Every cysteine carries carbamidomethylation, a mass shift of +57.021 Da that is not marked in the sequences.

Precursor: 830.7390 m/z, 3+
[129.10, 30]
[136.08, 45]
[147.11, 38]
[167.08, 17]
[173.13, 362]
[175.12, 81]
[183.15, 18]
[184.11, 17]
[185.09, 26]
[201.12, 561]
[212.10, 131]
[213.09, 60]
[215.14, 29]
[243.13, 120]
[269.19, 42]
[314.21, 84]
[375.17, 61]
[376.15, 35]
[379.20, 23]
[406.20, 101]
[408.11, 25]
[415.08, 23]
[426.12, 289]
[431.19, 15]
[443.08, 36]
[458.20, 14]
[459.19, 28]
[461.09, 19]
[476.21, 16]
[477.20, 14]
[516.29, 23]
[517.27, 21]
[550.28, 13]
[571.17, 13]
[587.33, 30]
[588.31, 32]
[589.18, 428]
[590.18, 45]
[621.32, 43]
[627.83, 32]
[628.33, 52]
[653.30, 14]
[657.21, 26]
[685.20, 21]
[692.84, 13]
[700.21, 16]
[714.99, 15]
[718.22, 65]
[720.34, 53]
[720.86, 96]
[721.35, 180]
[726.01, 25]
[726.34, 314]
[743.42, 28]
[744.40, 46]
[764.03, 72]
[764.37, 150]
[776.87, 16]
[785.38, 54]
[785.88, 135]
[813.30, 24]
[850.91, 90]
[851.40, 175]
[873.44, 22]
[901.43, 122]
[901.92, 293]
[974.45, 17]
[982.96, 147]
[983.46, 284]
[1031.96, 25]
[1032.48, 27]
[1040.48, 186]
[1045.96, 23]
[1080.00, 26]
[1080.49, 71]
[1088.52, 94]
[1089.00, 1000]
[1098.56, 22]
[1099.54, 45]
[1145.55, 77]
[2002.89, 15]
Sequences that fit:
1. SLLPNYTMEGERPEEGVAGGLN(deam)R - 0.99
Modified residues: deamidation on N22 | Explained intensity: 66% | Bond coverage: 16 of 22 | From protein: Ribosome quality control complex subunit TCF25 (TCF25, Q9BQ70) | Measured neutral mass: 2489.195 Da
Marked peaks: 136.08 [imm(Y)], 173.13 [a2], 175.12 [y1], 184.11 [internal-PN-CO], 201.12 [b2], 212.10 [internal-PN], 314.21 [b3], 375.17 [internal-PNY], 476.21 [internal-PNYT], 517.27 [y5], 550.28 [y11++], 588.31 [y6], 628.33 [y12++], 692.84 [y13++], 721.35 [y14++], 726.34 [y20+++], 744.40 [y8], 764.03 [y21+++], 764.37 [y21+++ isotope], 776.87 [y15-H2O++], 785.88 [y15++], 851.40 [y16++], 873.44 [y9], 901.92 [y17++], 974.45 [y18-H2O++], 983.46 [y18++], 1031.96 [y19-NH3++], 1032.48 [b9-NH3], 1040.48 [y19++], 1080.00 [y20-H2O++], 1080.49 [y20-NH3++], 1088.52 [b10-H2O], 1089.00 [y20++], 1099.54 [y11], 1145.55 [y21++]

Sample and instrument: The sample is from Homo sapiens. Proteins were proteolysed with trypsin. The peptide ions were fragmented by HCD.